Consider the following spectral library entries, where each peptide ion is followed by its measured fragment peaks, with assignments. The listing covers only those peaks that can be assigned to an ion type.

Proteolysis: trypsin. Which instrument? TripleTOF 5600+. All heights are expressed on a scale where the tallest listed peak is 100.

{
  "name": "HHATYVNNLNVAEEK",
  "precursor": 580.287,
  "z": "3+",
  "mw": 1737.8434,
  "mz": [136.074, 214.122, 228.137, 229.095, 258.144, 275.126, 328.155, 330.129, 346.169, 387.182, 405.192, 412.203, 429.196, 447.218, 473.213, 476.238, 574.606, 575.312, 592.261, 610.276, 672.316, 681.350, 689.351, 691.326, 709.333, 802.423, 823.388, 899.461, 916.462, 920.401, 937.432, 1013.480, 1022.521, 1030.520, 1050.509, 1246.581],
  "intensity": [13, 12, 7, 16, 17, 38, 13, 6, 9, 11, 10, 8, 19, 18, 6, 62, 8, 34, 30, 10, 14, 9, 100, 14, 52, 32, 26, 17, 21, 11, 90, 19, 12, 37, 19, 8],
  "annotation": ["immonium Y", "internal-VN", "internal-NL", "internal-NN", "y(2)-H2O", "b(2)", "b(3)-H2O", "internal-AEE", "b(3)", "y(3)-H2O", "y(3)", "b(7)²⁺", "b(4)-H2O", "b(4)", "internal-HATY", "y(4)", "p-NH3³⁺", "y(5)", "b(5)-H2O", "b(5)", "y(6)-NH3", "a(6)", "y(6)", "b(6)-H2O", "b(6)", "y(7)", "b(7)", "y(8)-NH3", "y(8)", "b(8)-NH3", "b(8)", "y(9)-NH3", "a(9)", "y(9)", "b(9)", "b(11)-NH3"]
}
Match confidence: 0.99

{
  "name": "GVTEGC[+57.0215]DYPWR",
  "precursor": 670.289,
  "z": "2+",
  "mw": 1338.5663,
  "mz": [129.100, 157.096, 175.122, 187.071, 201.123, 203.102, 231.097, 240.134, 258.146, 333.089, 359.194, 361.192, 369.180, 387.193, 426.194, 441.230, 448.151, 458.250, 462.133, 603.303, 621.323, 661.774, 719.276, 736.338, 882.322, 896.389, 953.382, 1064.440, 1082.417, 1165.472, 1183.497],
  "intensity": [15, 12, 5, 3, 3, 15, 21, 11, 11, 4, 4, 2, 9, 2, 4, 7, 2, 53, 2, 2, 34, 2, 3, 12, 3, 17, 100, 7, 21, 7, 43],
  "annotation": ["a(2)", "b(2)", "y(1)", "internal-EG", "internal-VT", "internal-TE-CO", "internal-TE", "b(3)-H2O", "b(3)", "internal-GC[+57.0215]D", "a(4)", "y(2)", "b(4)-H2O", "b(4)", "b(5)-H2O", "y(3)-NH3", "internal-TEGC[+57.0215]", "y(3)", "internal-EGC[+57.0215]D", "y(4)-H2O", "y(4)", "p-NH3²⁺", "b(7)", "y(5)", "b(8)", "y(6)", "y(7)", "y(8)-H2O", "y(8)", "b(10)", "y(9)"]
}
Match confidence: 0.99

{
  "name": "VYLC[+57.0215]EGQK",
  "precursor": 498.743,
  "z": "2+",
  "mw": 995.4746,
  "mz": [136.074, 235.142, 258.142, 263.135, 290.079, 332.194, 367.682, 403.168, 443.223, 449.213, 461.241, 475.161, 604.234, 621.256, 717.330, 734.352, 880.394, 897.402],
  "intensity": [15, 40, 2, 17, 2, 6, 2, 2, 2, 5, 7, 4, 3, 20, 4, 100, 2, 20],
  "annotation": ["immonium Y", "a(2)", "y(2)-NH3", "b(2)", "internal-C[+57.0215]E", "y(3)", "y(6)²⁺", "internal-LC[+57.0215]E", "y(4)-H2O", "y(7)²⁺", "y(4)", "internal-C[+57.0215]EGQ", "y(5)-NH3", "y(5)", "y(6)-NH3", "y(6)", "y(7)-NH3", "y(7)"]
}
Match confidence: 0.99

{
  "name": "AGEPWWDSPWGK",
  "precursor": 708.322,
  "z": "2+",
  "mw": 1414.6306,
  "mz": [102.055, 129.065, 159.091, 204.134, 230.113, 355.161, 470.235, 486.199, 487.265, 541.236, 556.291, 574.298, 585.246, 644.286, 671.302, 689.321, 699.304, 727.314, 857.382, 875.403, 1061.486, 1158.534],
  "intensity": [17, 11, 16, 19, 5, 7, 7, 5, 37, 11, 5, 20, 6, 6, 6, 73, 6, 8, 7, 66, 21, 100],
  "annotation": ["immonium E", "b(2)", "immonium W", "y(2)", "a(3)", "b(4)", "y(4)-NH3", "internal-WDSP", "y(4)", "b(5)", "y(5)-H2O", "y(5)", "internal-PWWD", "y(10)²⁺", "y(6)-H2O", "y(6)", "p-H2O²⁺", "b(6)", "y(7)-H2O", "y(7)", "y(8)", "y(9)"]
}
Match confidence: 0.99